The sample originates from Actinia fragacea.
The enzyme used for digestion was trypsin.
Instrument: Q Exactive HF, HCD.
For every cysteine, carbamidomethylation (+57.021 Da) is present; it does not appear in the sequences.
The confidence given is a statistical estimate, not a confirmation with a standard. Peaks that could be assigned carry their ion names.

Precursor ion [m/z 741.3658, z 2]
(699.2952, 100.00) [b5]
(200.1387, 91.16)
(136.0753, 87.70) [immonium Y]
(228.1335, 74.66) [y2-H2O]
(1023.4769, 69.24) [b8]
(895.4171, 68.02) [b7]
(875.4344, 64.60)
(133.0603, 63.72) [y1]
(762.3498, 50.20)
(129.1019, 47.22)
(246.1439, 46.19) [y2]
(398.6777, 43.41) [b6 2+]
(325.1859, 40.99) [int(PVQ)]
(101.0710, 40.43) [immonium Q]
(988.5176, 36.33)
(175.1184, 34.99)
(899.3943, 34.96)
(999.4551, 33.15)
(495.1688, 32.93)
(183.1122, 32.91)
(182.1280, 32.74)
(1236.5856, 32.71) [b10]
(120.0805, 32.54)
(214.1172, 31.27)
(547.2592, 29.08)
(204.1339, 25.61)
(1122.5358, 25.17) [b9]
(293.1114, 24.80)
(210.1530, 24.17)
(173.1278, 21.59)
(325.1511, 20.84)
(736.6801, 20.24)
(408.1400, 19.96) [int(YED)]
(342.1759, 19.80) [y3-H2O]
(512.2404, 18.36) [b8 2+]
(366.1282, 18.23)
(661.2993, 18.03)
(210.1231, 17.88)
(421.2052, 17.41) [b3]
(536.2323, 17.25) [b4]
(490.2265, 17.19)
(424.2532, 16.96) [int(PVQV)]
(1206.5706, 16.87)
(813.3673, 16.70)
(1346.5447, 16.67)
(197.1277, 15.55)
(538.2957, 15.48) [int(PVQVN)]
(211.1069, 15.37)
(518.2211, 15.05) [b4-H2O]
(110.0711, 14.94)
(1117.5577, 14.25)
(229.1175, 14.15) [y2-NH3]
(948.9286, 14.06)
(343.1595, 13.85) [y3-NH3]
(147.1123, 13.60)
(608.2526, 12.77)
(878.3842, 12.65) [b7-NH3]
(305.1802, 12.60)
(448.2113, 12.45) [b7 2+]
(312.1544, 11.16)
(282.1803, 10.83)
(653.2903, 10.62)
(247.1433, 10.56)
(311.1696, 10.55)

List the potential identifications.
KYEDYPVQVNLN (near certain, 99%)

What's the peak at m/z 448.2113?
m/z 448.2113 = b7 2+; the first 7 residues (KYEDYPV), charge 2+.

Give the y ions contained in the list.
y1 and y2.

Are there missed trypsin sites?
Cleavage did not occur after K1; the total is 1.